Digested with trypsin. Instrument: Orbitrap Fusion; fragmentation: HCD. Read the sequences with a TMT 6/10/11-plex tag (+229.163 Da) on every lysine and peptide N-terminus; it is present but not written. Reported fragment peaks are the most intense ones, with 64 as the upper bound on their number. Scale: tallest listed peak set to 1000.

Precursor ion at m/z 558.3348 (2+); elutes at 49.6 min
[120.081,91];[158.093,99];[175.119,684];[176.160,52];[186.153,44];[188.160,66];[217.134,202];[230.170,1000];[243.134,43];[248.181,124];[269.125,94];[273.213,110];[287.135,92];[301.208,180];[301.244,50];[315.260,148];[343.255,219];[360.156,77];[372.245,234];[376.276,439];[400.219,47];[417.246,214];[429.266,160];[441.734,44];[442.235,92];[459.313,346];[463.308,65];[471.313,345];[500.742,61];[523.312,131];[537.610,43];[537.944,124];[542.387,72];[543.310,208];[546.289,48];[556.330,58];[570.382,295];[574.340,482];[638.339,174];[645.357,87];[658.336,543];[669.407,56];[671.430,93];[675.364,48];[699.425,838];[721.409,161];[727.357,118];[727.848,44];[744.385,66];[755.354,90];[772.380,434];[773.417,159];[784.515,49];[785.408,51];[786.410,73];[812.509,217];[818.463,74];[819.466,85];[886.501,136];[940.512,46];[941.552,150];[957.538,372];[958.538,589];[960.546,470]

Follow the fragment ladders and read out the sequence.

Given a precursor m/z of 558.3348 and a charge of 2+, the neutral mass equals 1114.655 Da.

For the y series, read from the C-terminus and start from water plus a proton (19.018):
y1 175.119: +156.101 = R
y3 417.246: +242.127 = possibly E + L/I
y4 546.289: +129.043 = E
y5 645.357: +99.068 = V
y6 773.417: +128.060 = Q
Intact peptide (MH+) less the final y ion: 342.25 = L/I with the terminal +229.16

b-ion series, N-terminus onward, starting at 1.007 (a proton):
b1 343.255: +342.248 = L/I with the terminal +229.16
b2 471.313: +128.058 = Q
b3 570.382: +99.069 = V
b4 699.425: +129.043 = E
b5 812.509: +113.084 = L/I
b6 941.552: +129.043 = E
Step from the final b ion to the whole peptide (MH+ - H2O): 156.10 = R

matched_peptide = LQVEIER; calculated_mass = 1114.655 Da. Telling L from I takes more than these masses.

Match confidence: confident
Explained peaks:
  158.093 y1-NH3
  175.119 y1
  230.170 whole tag
  287.135 y2-NH3
  315.260 a1
  343.255 b1
  400.219 y3-NH3
  417.246 y3
  471.313 b2
  542.387 a3
  546.289 y4
  570.382 b3
  645.357 y5
  671.430 a4
  699.425 b4
  773.417 y6
  784.515 a5
  812.509 b5
  941.552 b6